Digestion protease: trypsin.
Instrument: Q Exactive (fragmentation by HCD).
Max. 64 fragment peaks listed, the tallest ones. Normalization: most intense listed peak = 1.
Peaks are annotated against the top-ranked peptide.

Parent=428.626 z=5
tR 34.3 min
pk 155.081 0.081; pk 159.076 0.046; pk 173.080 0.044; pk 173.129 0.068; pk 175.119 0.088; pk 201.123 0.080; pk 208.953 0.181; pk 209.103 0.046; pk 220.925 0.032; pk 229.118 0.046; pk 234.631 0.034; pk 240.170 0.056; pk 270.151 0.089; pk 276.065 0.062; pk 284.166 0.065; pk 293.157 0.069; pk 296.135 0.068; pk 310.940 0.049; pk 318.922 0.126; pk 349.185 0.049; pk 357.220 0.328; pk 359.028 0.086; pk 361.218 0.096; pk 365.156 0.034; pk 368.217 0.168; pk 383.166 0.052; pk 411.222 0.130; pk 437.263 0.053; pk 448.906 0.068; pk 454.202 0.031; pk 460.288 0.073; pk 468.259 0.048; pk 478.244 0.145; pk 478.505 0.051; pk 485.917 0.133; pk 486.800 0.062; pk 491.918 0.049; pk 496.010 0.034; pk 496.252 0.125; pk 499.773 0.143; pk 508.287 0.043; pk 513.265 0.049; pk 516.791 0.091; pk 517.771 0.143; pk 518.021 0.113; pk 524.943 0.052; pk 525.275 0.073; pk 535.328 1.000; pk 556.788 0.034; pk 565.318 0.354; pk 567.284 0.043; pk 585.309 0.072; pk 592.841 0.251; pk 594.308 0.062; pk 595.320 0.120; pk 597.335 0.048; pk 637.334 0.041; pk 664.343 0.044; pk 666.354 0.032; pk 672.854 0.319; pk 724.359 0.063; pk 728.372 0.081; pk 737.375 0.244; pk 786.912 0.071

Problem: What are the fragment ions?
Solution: y1 +R at 175.12, y3 +SV at 361.22, y4 +V at 460.29, y7^2+ +RKE at 437.26, y8^2+ +V at 486.80, y9^2+ +P at 535.33, y9^3+ at 357.22, y10^2+ +D at 592.84, y11^2+ +C[+57.0215] at 672.85, y11^3+ at 448.91, y12^2+ +E at 737.38, y12^3+ at 491.92, y13^2+ +V at 786.91, y13^3+ at 524.94, y16^3+ +HSI at 637.33, b2 +AS at 159.08, b5 +AHS at 454.20, b6 +I at 567.28, b7 +V at 666.35, y11-NH3^2+ at 664.34, y12-H2O^2+ at 728.37, SI-CO internal at 173.13, SI internal at 201.12, AH internal at 209.10, VE internal at 229.12, C[+57.0215]D internal at 276.07, SAH internal at 296.14, SAHS internal at 383.17, DPVR internal at 468.26, y13^3+ M+1 at 525.28

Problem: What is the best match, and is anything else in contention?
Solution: ASAHSIVEC[+57.0215]DPVRKEVSVR
Confidence: 0.99
Could also be: none

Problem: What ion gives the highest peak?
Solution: Ion y9^2+ is the peak at m/z 535.328: the last 9 residues (PVRKEVSVR), charge 2+.

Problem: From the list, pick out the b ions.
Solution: b2, b5, b6 and b7.

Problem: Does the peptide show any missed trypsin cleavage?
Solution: The sequence shows 2: after R13 and K14.

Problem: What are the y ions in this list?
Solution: y1, y3, y4, y7, y8, y9, y10, y11, y12, y13 and y16.